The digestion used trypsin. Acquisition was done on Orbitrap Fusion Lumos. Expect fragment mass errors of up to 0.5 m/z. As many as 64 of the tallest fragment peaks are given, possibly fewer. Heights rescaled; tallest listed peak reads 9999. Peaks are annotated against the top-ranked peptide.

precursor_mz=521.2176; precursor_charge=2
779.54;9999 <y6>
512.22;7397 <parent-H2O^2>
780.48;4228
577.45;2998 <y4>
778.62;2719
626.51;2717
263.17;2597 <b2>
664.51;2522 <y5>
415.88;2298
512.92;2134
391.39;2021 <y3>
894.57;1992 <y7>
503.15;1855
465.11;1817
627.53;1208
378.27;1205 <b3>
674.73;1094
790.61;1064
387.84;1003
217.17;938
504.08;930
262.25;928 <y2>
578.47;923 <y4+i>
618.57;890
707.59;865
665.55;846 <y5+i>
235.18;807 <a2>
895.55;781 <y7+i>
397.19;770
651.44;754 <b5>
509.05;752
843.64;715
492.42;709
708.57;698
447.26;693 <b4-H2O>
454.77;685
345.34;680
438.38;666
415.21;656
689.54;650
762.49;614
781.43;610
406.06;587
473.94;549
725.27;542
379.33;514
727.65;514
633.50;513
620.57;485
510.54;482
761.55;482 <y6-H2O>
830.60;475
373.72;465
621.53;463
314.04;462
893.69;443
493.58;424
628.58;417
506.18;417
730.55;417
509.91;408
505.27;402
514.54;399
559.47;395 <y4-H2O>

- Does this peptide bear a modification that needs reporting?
  No, none to report.

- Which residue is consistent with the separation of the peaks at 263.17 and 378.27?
  Taking the difference yields 115.10, in agreement with aspartate (D), residue mass 115.03.

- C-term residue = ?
  Arginine (R).

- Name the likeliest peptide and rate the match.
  {"FDDSWESR": "99%"}

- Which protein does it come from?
  Calreticulin (SELMODRAFT_443701, D8S3P2), residues 29 to 36 (shared; other genes: 1).

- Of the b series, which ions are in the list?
  b2, b3 and b5.

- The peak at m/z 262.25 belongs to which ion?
  The ion y2 gives the peak at m/z 262.25; it corresponds to the last 2 residues (SR), charge 1+.

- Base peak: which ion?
  The ion observed at m/z 779.54 is y6. It represents the last 6 residues (DSWESR), charge 1+.